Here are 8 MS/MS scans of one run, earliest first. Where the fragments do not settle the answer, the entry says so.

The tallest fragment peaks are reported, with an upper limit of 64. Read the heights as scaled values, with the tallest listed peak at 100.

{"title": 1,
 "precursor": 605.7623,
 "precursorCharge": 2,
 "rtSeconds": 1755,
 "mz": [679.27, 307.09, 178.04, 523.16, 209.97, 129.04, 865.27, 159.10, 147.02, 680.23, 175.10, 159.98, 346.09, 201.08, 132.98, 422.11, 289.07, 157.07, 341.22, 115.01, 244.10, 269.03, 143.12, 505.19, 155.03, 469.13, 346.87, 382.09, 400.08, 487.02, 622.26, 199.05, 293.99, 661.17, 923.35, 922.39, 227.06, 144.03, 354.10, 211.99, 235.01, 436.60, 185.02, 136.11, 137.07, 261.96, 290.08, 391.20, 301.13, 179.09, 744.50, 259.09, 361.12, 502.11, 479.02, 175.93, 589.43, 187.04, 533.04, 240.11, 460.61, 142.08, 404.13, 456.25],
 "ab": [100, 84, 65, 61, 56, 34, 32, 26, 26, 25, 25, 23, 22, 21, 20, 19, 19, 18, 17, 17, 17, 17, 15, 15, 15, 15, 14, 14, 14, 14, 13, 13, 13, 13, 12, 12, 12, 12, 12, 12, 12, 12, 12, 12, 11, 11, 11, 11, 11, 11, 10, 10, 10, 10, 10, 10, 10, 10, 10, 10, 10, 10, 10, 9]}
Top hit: SSNGWGVTDC(cam)K (prob. 99%)
Annotation: 129.04 = y(1)-H2O, 147.02 = y(1) or a(2), 157.07 = b(2)-H2O, 159.10 = Imm-W, 175.10 = b(2), 289.07 = b(3), 307.09 = y(2), 346.09 = b(4), 404.13 = y(3)-H2O, 422.11 = y(3), 505.19 = y(4)-H2O, 523.16 = y(4), 622.26 = y(5), 679.27 = y(6), 680.23 = y(6) 13C, 865.27 = y(7), 922.39 = y(8)

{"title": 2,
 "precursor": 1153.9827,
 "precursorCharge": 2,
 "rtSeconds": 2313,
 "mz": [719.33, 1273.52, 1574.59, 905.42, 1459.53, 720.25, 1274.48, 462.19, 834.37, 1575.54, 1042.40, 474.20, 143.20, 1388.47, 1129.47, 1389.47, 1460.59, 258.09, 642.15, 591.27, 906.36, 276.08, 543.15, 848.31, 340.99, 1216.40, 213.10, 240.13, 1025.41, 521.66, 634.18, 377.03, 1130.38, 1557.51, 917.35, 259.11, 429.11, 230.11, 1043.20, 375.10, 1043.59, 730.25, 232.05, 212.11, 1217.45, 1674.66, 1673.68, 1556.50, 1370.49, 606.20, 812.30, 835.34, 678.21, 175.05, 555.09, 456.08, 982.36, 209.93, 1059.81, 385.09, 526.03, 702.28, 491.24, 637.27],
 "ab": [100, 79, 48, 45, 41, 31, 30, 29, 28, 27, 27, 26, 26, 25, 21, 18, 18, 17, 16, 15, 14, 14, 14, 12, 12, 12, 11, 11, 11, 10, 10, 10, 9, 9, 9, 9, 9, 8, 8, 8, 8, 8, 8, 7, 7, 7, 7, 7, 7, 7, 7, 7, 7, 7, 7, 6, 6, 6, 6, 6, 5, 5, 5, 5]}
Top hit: (cam)-LSTDC(cam)VDADGSSHADGAEWTR (prob. 65%) or something else (prob. 35%)
Annotation: 143.20 = a(1), 175.05 = y(1), 230.11 = a(2), 240.13 = b(2)-H2O, 258.09 = b(2), 276.08 = y(2), 456.08 = b(4)-H2O, 462.19 = y(3), 474.20 = b(4), 591.27 = y(4), 606.20 = a(5), 634.18 = b(5), 637.27 = y(12) 2+, 702.28 = y(6)-NH3, 719.33 = y(6), 720.25 = y(6) 13C, 730.25 = y(14) 2+, 834.37 = y(7), 835.34 = y(7) 13C, 848.31 = b(7), 905.42 = y(8), 906.36 = y(8) 13C, 917.35 = y(17) 2+, 1025.41 = y(9)-NH3 or y(19) 2+, 1042.40 = y(9), 1043.20 = y(9) 13C, 1059.81 = y(20)-H2O 2+, 1129.47 = y(10), 1130.38 = y(10) 13C, 1216.40 = y(11), 1217.45 = y(11) 13C, 1273.52 = y(12), 1274.48 = y(12) 13C, 1370.49 = y(13)-H2O, 1388.47 = y(13), 1389.47 = y(13) 13C, 1459.53 = y(14), 1460.59 = y(14) 13C, 1556.50 = y(15)-H2O, 1557.51 = y(15)-NH3, 1574.59 = y(15), 1575.54 = y(15) 13C, 1673.68 = y(16), 1674.66 = y(16) 13C

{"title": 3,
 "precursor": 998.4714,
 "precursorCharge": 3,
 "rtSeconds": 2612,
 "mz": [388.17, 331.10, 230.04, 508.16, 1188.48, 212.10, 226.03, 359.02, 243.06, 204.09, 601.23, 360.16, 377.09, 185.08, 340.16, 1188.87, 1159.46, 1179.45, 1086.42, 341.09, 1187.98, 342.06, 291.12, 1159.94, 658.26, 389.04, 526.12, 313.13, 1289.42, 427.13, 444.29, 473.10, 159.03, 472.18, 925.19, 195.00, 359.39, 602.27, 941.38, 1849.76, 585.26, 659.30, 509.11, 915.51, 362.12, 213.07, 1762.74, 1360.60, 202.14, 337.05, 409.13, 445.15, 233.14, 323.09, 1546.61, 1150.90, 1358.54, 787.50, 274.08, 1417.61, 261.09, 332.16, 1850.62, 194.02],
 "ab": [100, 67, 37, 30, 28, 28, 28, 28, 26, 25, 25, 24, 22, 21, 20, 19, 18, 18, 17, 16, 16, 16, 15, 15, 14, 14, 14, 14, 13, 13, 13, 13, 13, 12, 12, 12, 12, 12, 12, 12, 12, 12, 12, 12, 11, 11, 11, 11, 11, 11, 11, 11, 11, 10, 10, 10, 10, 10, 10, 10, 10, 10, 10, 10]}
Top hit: QTFLEPQNSVSSEE(cam)TDDNKQNTLPSK (prob. 25%) or QTFLEPQNSVSSEETD(cam)DNKQNTLPSK (prob. 25%) or QTFLEPQNSVSSEETDD(cam)NKQNTLPSK (prob. 10%) or QTFLEPQNSVSSE(cam)ETDDNKQNTLPSK (prob. 5%) or something else (prob. 35%)
Annotation, taking the likeliest candidate: 202.14 = a(2), 212.10 = b(2)-H2O, 230.04 = b(2), 313.13 = y(3)-H2O, 331.10 = y(3), 377.09 = b(3), 427.13 = y(4)-NH3, 444.29 = y(4), 472.18 = b(4)-H2O, 473.10 = b(4)-NH3, 601.23 = b(5)-H2O, 602.27 = b(5)-H2O 13C, 787.50 = y(7), 915.51 = y(8), 925.19 = b(16) 2+ or y(16) 2+, 941.38 = b(8)-NH3, 1188.48 = y(21) 2+, 1360.60 = y(12), 1546.61 = y(13), 1762.74 = y(15), 1849.76 = y(16) or b(16)

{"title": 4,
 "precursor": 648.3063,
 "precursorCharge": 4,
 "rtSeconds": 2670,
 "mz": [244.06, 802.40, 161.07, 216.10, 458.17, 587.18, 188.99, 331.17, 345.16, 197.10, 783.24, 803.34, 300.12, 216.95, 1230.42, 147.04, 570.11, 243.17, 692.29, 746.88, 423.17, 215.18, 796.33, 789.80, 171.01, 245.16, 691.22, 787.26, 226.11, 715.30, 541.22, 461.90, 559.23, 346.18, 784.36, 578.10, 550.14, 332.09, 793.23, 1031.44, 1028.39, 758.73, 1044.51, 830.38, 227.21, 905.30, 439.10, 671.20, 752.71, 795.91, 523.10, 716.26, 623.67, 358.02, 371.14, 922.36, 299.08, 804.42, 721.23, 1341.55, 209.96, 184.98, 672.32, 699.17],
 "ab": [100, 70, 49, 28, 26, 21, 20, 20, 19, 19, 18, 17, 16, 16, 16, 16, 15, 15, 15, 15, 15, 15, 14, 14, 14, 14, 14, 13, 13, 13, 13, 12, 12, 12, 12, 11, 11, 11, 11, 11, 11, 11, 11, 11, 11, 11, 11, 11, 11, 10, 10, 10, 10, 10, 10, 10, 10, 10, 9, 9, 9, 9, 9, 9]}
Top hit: TSQLTDHSEETN(deam)SDELSKELTPK (prob. 60%) or TSQ(deam)LTDHSEETNSDELSKELTPK (prob. 30%)
Annotation, taking the likeliest candidate: 147.04 = y(1), 161.07 = a(2), 171.01 = b(2)-H2O, 188.99 = b(2), 226.11 = y(2)-H2O, 244.06 = y(2), 299.08 = b(3)-H2O, 345.16 = y(3), 458.17 = y(4), 587.18 = y(5), 623.67 = y(11) 2+, 715.30 = y(6), 721.23 = y(19) 3+, 783.24 = b(7), 796.33 = y(14) 2+, 802.40 = y(7), 803.34 = y(7) 13C, 1044.51 = y(9)

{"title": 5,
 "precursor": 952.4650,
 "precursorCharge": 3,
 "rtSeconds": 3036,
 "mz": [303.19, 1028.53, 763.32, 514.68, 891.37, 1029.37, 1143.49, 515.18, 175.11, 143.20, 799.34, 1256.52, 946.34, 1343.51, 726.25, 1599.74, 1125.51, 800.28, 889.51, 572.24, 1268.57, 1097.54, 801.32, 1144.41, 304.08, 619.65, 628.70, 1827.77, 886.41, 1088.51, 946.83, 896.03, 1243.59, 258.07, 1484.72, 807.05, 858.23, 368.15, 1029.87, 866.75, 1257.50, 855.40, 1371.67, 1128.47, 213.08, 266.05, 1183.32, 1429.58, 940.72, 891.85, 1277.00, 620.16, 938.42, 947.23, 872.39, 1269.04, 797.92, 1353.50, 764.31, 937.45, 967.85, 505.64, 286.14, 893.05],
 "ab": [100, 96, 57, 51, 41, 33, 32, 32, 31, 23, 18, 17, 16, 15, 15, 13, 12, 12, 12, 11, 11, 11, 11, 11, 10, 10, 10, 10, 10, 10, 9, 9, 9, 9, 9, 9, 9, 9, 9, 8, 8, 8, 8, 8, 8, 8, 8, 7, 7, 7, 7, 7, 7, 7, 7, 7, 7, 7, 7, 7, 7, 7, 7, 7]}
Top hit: no reliable match

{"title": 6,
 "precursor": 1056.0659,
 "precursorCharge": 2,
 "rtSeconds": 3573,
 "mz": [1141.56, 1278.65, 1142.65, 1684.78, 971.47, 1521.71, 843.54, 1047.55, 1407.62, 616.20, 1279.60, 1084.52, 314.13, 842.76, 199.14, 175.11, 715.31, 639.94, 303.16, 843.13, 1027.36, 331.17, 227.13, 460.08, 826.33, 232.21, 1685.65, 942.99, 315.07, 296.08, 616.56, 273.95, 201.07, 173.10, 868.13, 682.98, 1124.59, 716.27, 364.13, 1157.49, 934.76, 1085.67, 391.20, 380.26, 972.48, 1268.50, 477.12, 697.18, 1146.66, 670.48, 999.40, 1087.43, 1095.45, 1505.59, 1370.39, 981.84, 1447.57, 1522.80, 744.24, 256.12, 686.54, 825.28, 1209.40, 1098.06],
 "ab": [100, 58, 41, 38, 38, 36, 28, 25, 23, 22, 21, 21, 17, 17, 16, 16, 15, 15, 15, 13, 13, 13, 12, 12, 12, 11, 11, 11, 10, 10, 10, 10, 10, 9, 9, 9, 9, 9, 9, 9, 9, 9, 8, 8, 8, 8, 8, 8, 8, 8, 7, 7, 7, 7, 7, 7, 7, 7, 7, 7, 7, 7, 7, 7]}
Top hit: LLSIYNEHGIQQVGVEVGR (prob. 99%)
Annotation: 175.11 = y(1), 199.14 = a(2), 227.13 = b(2), 232.21 = y(2), 296.08 = b(3)-H2O, 314.13 = b(3), 331.17 = y(3), 460.08 = y(4), 477.12 = y(9)-H2O 2+, 616.20 = y(6), 639.94 = y(12) 2+, 715.31 = y(7), 716.27 = y(7) 13C, 825.28 = y(8)-H2O, 826.33 = y(8)-NH3 or b(15) 2+, 842.76 = y(15) 2+, 843.54 = y(8), 942.99 = y(17) 2+, 971.47 = y(9), 972.48 = y(9) 13C, 1027.36 = b(9), 1084.52 = y(10), 1085.67 = y(10) 13C, 1124.59 = y(11)-NH3, 1141.56 = y(11), 1142.65 = y(11) 13C, 1268.50 = b(11), 1278.65 = y(12), 1279.60 = y(12) 13C, 1407.62 = y(13), 1521.71 = y(14), 1522.80 = y(14) 13C, 1684.78 = y(15), 1685.65 = y(15) 13C

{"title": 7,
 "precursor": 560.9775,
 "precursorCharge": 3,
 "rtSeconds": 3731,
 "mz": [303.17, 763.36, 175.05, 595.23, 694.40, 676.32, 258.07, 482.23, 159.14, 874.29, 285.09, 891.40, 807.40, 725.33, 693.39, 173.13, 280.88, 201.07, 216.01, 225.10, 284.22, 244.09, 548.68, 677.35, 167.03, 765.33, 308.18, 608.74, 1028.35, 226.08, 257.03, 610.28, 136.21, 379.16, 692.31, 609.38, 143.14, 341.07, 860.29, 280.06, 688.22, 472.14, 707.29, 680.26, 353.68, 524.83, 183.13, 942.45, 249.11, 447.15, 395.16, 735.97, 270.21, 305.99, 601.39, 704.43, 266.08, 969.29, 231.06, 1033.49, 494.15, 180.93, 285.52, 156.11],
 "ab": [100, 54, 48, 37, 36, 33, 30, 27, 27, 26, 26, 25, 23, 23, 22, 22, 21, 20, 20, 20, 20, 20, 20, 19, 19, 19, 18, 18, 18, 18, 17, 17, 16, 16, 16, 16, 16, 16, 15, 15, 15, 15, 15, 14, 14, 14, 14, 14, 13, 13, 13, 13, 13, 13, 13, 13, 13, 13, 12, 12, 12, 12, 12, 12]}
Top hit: none found

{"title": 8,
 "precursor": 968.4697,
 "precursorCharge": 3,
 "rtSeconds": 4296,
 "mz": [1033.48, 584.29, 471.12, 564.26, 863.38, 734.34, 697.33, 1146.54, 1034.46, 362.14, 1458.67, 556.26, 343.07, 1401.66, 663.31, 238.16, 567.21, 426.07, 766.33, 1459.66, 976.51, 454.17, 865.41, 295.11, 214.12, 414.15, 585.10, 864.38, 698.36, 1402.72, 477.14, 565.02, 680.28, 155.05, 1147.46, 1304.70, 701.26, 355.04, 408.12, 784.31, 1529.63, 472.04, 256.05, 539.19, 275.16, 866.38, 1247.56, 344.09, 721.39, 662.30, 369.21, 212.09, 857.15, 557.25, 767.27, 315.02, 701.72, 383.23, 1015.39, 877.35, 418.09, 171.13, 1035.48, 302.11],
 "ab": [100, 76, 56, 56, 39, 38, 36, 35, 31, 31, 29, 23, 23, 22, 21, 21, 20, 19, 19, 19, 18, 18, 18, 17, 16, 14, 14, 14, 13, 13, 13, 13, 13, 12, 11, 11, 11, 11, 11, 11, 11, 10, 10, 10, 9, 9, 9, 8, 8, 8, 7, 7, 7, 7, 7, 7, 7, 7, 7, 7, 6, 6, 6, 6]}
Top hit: (cam)-VGEAGLLSVDC(cam)SEAGPGTLGLEAVSDSGAK (prob. 70%) or something else (prob. 30%)
Annotation: 214.12 = b(2), 275.16 = y(3), 315.02 = a(3), 343.07 = b(3), 362.14 = y(4), 414.15 = b(4), 454.17 = b(5)-NH3, 471.12 = b(5), 472.04 = b(5) 13C, 477.14 = y(5), 556.26 = a(6), 564.26 = y(6), 584.29 = b(6), 585.10 = b(6) 13C, 663.31 = y(7), 697.33 = b(7), 698.36 = b(7) 13C, 701.26 = y(15) 2+, 734.34 = y(8), 766.33 = b(8)-H2O, 767.27 = b(8)-H2O 13C, 784.31 = b(8), 863.38 = y(9), 864.38 = y(9) 13C, 865.41 = b(9)-H2O, 866.38 = b(9)-H2O 13C, 976.51 = y(10), 1015.39 = y(11)-H2O, 1033.48 = y(11), 1034.46 = y(11) 13C, 1146.54 = y(12), 1147.46 = y(12) 13C, 1247.56 = y(13), 1304.70 = y(14), 1401.66 = y(15), 1402.72 = y(15) 13C, 1458.67 = y(16), 1459.66 = y(16) 13C, 1529.63 = y(17)

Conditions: Proteolysis was carried out with trypsin. Fragmentation = HCD. Fragment tolerance: 0.5 m/z.